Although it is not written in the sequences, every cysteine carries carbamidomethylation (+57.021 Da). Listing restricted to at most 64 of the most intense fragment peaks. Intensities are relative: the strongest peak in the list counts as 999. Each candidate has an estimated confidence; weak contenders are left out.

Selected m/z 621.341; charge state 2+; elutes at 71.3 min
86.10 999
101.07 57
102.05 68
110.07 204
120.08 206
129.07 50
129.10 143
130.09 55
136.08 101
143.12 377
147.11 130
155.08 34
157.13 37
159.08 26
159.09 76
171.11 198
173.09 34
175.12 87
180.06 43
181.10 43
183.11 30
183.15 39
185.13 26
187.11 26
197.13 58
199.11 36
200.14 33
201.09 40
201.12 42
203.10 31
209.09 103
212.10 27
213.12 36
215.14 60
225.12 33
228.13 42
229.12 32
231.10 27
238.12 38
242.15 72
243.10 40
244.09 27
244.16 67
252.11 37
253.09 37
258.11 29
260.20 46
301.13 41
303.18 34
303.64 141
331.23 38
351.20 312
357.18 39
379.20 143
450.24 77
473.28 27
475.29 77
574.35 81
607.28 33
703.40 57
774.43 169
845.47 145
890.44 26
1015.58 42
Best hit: EPGLAAEVGSALK - 0.99
Modifications: none; Bonds covered: 9 of 12; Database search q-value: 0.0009; From protein: Paraneoplastic antigen-like protein 8A (PNMA8A, Q86V59); Organism: Homo sapiens; Neutral mass: 1240.667 Da; Residues the ladder does not order: E1-P2, G3-L4, G9-S10
Fragment matches: 86.10 -> L/I immonium; 102.05 -> a1; 129.10 -> y1-H2O; 130.09 -> y1-NH3; 143.12 -> int GL-CO; 147.11 -> y1; 155.08 -> int PG; 157.13 -> int LA-CO; 159.08 -> int SA; 171.11 -> int GL; 173.09 -> int AE-CO; 185.13 -> int LA; 199.11 -> a2; 201.09 -> int AE; 201.12 -> int EV-CO; 209.09 -> b2-H2O; 229.12 -> int EV; 242.15 -> int GLA; 260.20 -> y2; 331.23 -> y3; 357.18 -> int AEVG; 379.20 -> b4-H2O; 450.24 -> b5-H2O; 475.29 -> y5; 574.35 -> y6; 703.40 -> y7; 774.43 -> y8; 845.47 -> y9; 1015.58 -> y11

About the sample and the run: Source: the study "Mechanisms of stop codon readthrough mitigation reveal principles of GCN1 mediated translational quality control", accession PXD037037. Species listed for the study: Caenorhabditis elegans and Homo sapiens. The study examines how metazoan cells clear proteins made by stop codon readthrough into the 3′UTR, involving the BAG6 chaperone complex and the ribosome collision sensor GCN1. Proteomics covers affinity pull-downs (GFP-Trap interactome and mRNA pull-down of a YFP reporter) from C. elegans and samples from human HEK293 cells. Protein cleavage by trypsin. Measured on Q Exactive HF (HCD).